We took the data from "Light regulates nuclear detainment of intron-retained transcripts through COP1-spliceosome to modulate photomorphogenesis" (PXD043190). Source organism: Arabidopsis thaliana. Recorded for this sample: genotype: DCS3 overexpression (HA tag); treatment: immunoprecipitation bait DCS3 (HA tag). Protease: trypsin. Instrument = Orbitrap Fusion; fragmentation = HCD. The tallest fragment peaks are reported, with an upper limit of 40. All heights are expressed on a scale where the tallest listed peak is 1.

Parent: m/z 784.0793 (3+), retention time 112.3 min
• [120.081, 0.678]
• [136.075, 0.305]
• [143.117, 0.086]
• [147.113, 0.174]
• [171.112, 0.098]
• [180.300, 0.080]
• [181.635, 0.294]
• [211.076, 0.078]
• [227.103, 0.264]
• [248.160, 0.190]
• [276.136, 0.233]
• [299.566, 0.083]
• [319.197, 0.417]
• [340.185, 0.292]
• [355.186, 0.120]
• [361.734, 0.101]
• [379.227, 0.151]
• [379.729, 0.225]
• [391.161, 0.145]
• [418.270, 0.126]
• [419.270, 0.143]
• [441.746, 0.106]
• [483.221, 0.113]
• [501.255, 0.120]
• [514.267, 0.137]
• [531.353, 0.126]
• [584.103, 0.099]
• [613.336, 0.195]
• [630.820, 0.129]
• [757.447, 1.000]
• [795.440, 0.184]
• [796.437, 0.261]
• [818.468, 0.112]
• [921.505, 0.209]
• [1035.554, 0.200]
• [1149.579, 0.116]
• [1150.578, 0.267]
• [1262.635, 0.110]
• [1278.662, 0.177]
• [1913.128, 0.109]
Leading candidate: VASNQILSLFQDNYPELVATK [90%]
Monoisotopic mass: 2349.2216 Da
Error: -2.4 ppm
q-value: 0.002
Precursor neutral mass: 2349.216 Da
Order taken from the database: V1-A2, S3-I6, L7-Q11, D12-Y14, P15-E16
Peak annotations:
| m/z | ion |
|---|---|
| 147.113 | y1 |
| 248.160 | y2 |
| 319.197 | y3 |
| 418.270 | y4 |
| 531.353 | y5 |
| 757.447 | y7 |
| 379.227 | y7^2 |
| 1149.579 | y10 |
| 171.112 | b2 |
| 613.336 | b6 |
| 483.221 | b5-17 |
| 795.440 | b8-18 |
| 143.117 | a2 |
| 227.103 | int PE |
| 276.136 | int FQ |
| 340.185 | int PEL |
| 391.161 | int FQD |
| 120.081 | imm. F |
| 136.075 | imm. Y |